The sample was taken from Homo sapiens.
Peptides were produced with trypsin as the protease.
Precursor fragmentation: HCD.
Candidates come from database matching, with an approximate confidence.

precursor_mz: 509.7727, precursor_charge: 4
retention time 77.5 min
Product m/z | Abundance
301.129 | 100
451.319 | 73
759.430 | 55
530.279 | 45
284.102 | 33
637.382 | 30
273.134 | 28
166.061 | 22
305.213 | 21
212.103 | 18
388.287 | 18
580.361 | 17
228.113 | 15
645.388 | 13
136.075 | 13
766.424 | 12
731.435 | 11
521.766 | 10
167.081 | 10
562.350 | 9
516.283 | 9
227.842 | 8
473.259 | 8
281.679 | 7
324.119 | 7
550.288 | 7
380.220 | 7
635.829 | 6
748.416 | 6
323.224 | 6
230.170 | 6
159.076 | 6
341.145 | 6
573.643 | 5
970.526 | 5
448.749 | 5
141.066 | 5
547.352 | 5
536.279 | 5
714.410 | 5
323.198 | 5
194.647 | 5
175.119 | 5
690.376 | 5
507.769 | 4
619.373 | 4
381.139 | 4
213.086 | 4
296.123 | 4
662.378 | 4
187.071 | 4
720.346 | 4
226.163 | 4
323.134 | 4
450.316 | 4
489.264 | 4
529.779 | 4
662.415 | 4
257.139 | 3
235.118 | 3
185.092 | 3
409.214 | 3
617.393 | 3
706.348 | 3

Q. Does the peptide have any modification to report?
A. Yep: a TMTpro tag on K5 and a TMTpro tag on K12.

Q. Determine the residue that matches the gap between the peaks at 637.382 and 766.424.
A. The difference is 129.042, which corresponds to glutamate (E), residue mass 129.043.

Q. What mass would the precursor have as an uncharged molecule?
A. Computed: 2035.062 Da. Method: (m/z − 1.00728) × 4.

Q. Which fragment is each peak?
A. y1 (451.319); y1(2+) (226.163); y2 (580.361); y3 (637.382); y4 (766.424); y6(2+) (489.264); b2 (301.129); b5(2+) (473.259); b6(2+) (530.279); b8(2+) (635.829); y2-H2O (562.350); y2-H2O(2+) (281.679); y3-H2O (619.373); y4-H2O (748.416); b6-NH3(2+) (521.766); b10-NH3(2+) (720.346); a2 (273.134); EG-CO internal (159.076); PD-CO internal (185.092); EG internal (187.071); NP internal (212.103); PD internal (213.086); HP internal (235.118); PNE-H2O internal (323.134); PNE internal (341.145); K[+304.2071]N internal (547.352); PDK[+304.2071] internal (645.388); DK[+304.2071]N internal (662.378); PDK[+304.2071]N internal (759.430); PDK[+304.2071]NPN internal (970.526); imm. Y (136.075); whole tag (305.213)

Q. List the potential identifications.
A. YHPDK[+304.2071]NPNEGEK[+304.2071], confident